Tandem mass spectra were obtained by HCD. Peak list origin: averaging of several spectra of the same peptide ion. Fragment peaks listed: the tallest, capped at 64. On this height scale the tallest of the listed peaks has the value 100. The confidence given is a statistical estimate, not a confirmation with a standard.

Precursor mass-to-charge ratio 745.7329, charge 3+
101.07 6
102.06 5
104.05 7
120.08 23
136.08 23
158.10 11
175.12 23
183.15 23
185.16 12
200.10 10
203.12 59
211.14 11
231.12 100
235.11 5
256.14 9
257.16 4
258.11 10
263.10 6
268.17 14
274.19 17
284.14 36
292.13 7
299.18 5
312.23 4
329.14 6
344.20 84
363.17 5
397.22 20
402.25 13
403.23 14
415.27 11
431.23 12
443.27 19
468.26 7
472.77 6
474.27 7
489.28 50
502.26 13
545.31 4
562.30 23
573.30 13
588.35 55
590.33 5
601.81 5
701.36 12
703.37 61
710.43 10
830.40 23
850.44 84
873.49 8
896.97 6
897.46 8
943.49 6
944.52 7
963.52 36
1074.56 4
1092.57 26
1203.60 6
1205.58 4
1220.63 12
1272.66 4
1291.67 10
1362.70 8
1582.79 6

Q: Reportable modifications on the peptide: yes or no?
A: No, none to report.

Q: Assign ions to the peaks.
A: 175.12 y1 +R | 274.19 y2 +V | 402.25 y3 +Q | 489.28 y4 +S | 588.35 y5 +V | 703.37 y6 +D | 850.44 y7 +F | 963.52 y8 +L | 1092.57 y9 +E | 1220.63 y10 +Q | 1291.67 y11 +A | 1362.70 y12 +A | 1582.79 y14 +GY | 896.97 y16^2 +PI | 231.12 b2 +MV | 344.20 b3 +I | 443.27 b4 +V | 710.43 b7 +PIG | 873.49 b8 +Y | 1272.66 b12 | 257.16 y2-NH3 | 1074.56 y9-H2O | 1203.60 y10-NH3 | 601.81 y10-H2O^2 | 203.12 a2 | 415.27 a4 | 183.15 PI-CO internal | 200.10 AQ internal | 211.14 PI internal | 235.11 YA internal | 258.11 QE internal | 263.10 FD internal | 268.17 PIG internal | 292.13 GYA internal | 312.23 VIV internal | 329.14 AQE internal | 363.17 GYAA internal | 431.23 PIGY internal | 502.26 PIGYA internal | 573.30 PIGYAA internal | 101.07 immonium Q | 102.06 immonium E | 104.05 immonium M | 120.08 immonium F | 136.08 immonium Y | 897.46 y16^2+i

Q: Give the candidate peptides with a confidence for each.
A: {"MVIVPIGYAAQELFDVSQVR": "99%"}